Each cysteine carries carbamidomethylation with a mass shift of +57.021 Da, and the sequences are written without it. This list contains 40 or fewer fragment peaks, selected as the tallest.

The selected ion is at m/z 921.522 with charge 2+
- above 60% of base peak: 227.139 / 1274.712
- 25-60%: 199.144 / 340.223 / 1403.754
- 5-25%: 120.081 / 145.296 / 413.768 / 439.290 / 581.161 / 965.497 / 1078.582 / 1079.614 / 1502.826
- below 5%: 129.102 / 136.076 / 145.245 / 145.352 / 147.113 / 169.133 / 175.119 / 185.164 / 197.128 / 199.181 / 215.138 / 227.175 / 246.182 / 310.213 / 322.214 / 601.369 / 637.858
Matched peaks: 175.119 (y1 +R), 601.369 (y5), 965.497 (y8 +NSY), 1078.582 (y9 +I), 1274.712 (y11 +PV), 637.858 (y11^2), 1403.754 (y12 +E), 1502.826 (y13 +V), 227.139 (b2 +[Acetyl]-AL), 340.223 (b3 +L), 439.290 (b4 +V), 322.214 (b3-18), 199.144 (a2), 169.133 (PV-28 internal), 197.128 (PV internal), 199.181 (LL-28 internal), 227.175 (LL internal), 310.213 (PVI internal), 136.076 (imm Y)
Peptide call: [Acetyl]-ALLVEPVINSYLLAER (fairly confident)
Calculated mass: 1841.0299 Da; Bonds covered: 8 of 15; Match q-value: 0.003; Source protein: Protein-glutamine gamma-glutamyltransferase 2 (TGM2, P21980); Neutral mass: 1841.029 Da

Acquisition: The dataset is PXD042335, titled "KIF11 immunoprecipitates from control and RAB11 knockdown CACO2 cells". Derived from Homo sapiens. Conditions of this sample: strain: Caco2; material: cell lysate immunoprecipitate; genotype: RAB11 knockdown; treatment: anti-KIF11 immunoprecipitation. Peptides were generated by digestion with trypsin. The mass spectrometer used was Q Exactive HF, with HCD as the fragmentation method.